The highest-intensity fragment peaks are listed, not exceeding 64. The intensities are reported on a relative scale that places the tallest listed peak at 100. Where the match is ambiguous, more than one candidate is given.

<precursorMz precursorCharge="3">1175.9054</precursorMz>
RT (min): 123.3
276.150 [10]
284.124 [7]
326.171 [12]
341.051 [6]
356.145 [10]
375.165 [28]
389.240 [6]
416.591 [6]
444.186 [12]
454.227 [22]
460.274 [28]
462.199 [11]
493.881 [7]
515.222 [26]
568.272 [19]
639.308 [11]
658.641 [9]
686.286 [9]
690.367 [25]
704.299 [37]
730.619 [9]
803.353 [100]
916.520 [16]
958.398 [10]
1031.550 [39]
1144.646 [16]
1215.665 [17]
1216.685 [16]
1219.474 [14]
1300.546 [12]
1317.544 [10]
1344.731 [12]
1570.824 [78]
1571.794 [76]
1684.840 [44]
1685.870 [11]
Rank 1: [Delta:H(2)C(2)]-YGQSAGNVGDEGGVAPDIQNPEEALDLITEAIEK [tentative]
Observed mass: 3524.694 Da
Peak labels:
internal APD 284.124
internal PDI 326.171
internal PEE 356.145
b3 375.165
y3 389.240
b4-H2O 444.186
internal PDIQ 454.227
y4 460.274
b4 462.199
b5-H2O 515.222
internal PDIQN 568.272
b7-H2O 686.286
y6 690.367
b7 704.299
b8 803.353
y8 916.520
b10-NH3 958.398
y9 1031.550
y10 1144.646
y11 1215.665
b14-NH3 1300.546
b14 1317.544
y12 1344.731
y14 1570.824
y15 1684.840

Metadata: Taxonomy: Sordaria macrospora. Sample conditions: strain: R19027 (wild type); genotype: wild type; genome: PRJNA391581; material: mycelium; time: 7 days; medium: BMM liquid medium; method: trypsin digestion, pH 8. For digestion, trypsin was used.